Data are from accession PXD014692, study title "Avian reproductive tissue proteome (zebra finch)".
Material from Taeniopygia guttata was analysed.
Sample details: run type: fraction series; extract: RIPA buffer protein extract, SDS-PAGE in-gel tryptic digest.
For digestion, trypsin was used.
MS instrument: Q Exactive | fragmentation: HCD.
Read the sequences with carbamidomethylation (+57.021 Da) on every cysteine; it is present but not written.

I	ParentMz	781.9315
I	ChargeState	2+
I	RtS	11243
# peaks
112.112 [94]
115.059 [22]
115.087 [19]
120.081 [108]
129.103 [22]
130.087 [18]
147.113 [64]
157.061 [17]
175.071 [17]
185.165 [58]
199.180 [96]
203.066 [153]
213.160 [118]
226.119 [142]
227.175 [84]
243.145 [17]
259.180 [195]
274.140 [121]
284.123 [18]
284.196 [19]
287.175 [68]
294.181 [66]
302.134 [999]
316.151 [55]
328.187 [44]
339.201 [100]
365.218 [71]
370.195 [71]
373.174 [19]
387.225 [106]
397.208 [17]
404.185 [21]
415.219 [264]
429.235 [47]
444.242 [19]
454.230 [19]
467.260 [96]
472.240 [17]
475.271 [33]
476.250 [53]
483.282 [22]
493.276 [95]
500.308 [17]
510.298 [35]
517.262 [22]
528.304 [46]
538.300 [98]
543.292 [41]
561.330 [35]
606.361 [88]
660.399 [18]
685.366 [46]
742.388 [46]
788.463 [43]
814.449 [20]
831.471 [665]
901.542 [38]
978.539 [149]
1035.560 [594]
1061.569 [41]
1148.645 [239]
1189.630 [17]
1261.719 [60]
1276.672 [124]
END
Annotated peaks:
147.113  y1 +K
294.181  y2 +F
365.218  y3 +A
493.276  y4 +Q
606.361  y5 +L
831.471  y7 +PQ
978.539  y8 +F
1035.560  y9 +G
1148.645  y10 +L
1261.719  y11 +L
203.066  b2 +SD
302.134  b3 +V
415.219  b4 +L
528.304  b5 +L
129.103  y1-H2O
130.087  y1-NH3
476.250  y4-NH3
814.449  y7-NH3
284.123  b3-H2O
397.208  b4-H2O
175.071  a2
274.140  a3
387.225  a4
500.308  a5
185.165  int(VL-CO)
199.180  int(LL-CO)
213.160  int(VL)
226.119  int(PQ)
227.175  int(LL)
284.196  int(LLG)
328.187  int(DVL)
339.201  int(PQL)
467.260  int(PQLQ)
538.300  int(PQLQA)
685.366  int(PQLQAF)
120.081  imm. F
Sequences that fit:
1. SDVLLGFPQLQAFK, 99%
Modifications: none | Formula: C74H115N17O20 | Theoretical neutral mass: 1561.8504 Da | Precursor mass error: -1.3 ppm | Explained intensity: 80% | Cleavages seen: 11 of 13 | Order not fixed by the main ion series: S1-D2, P8-Q9